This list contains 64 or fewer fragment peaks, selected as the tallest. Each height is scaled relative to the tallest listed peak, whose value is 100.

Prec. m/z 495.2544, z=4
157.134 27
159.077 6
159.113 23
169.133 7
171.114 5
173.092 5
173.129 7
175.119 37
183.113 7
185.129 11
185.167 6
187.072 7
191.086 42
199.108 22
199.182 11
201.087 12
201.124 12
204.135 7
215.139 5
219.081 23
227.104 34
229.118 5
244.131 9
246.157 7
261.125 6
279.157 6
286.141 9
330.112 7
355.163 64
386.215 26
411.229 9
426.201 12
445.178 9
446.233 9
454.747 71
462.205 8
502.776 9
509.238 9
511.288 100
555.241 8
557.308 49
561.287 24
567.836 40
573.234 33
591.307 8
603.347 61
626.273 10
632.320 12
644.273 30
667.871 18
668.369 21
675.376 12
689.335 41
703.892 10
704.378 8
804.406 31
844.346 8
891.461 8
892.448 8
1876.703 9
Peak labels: y1 (175.119), y3 (386.215), y7^2 (411.229), y8^2 (454.747), y9^2 (511.288), y10^2 (567.836), y11^2 (603.347), y12^2 (667.871), b2 (219.081), b4 (445.178), b5 (573.234), b6 (644.273), b8 (844.346), y8-NH3 (891.461), y8-NH3^2 (446.233), y9-NH3^2 (502.776), b5-CH4SO (509.238), a2 (191.086), internal-AI-CO (157.134), internal-SA (159.077), internal-AE-CO (173.092), internal-IS-CO (173.129), internal-IS-H2O (183.113), internal-AI (185.129), internal-PE-CO (199.108), internal-AE (201.087), internal-IS (201.124), internal-PE (227.104), internal-PEQ (355.163), internal-APEQ (426.201), internal-PEQAE (555.241), y12^2 M+1 (668.369)
Interpretation: M[+15.9949]APEQAEAIISAAHRPNR
Match probability: 99%
Modified residues: oxidation on M1; Molecular formula: C82H136N28O27S; Calculated mass: 1976.9850 Da; Share of listed intensity explained: 69%; Residues whose order the peaks leave open: M1-A2, P3-E4, A12-R15, P16-N17

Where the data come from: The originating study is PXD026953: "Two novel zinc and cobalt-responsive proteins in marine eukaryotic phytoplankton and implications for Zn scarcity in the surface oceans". Conditions of this sample: organism: Thalassiosira pseudonana; strain: CCMP1335; material: whole cells; treatment: cobalt added (no zinc); time: log phase; medium: EDTA-buffered trace metal seawater medium. Enzymatic digestion was performed using trypsin. Instrument: Q Exactive.